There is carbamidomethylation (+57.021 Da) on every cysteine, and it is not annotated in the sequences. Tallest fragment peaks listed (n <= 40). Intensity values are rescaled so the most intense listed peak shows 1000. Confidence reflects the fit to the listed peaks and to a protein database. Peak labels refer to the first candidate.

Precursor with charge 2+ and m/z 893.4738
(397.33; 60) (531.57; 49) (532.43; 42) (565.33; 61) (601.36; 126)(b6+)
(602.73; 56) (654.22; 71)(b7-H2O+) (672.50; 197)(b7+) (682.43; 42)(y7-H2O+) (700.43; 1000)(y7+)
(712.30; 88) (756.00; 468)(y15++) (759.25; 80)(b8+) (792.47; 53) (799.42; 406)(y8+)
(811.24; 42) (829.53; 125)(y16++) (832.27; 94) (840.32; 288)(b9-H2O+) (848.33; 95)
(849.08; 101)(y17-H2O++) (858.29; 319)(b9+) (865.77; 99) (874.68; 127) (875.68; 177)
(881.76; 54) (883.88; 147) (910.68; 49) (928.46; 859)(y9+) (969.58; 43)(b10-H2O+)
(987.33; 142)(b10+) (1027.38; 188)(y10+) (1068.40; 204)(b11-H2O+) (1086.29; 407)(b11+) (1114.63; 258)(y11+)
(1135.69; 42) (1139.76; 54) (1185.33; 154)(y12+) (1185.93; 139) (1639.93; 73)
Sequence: AGFPEVASVEVPAGQSIK
Confidence: 99%
Modified residues: none
Theoretical neutral mass: 1784.9309 Da
Bond coverage: 8 of 17
Precursor neutral mass: 1784.933 Da
Termini: one end was not made by the enzyme
Residues whose order the peaks leave open: A1-G2, P4-V6, P12-K18

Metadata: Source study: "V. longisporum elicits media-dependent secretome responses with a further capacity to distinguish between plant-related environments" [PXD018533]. The sample under study is from Verticillium longisporum. Sample conditions: strain: Vl43; material: culture supernatant (exoproteome); medium: simulated xylem medium; time: 4 days in test medium after 4 days pre-culture. Proteins were proteolysed with trypsin. Which instrument and fragmentation? LTQ Orbitrap Velos and CID. Low-resolution MS/MS; allow 0.5 m/z on fragment masses.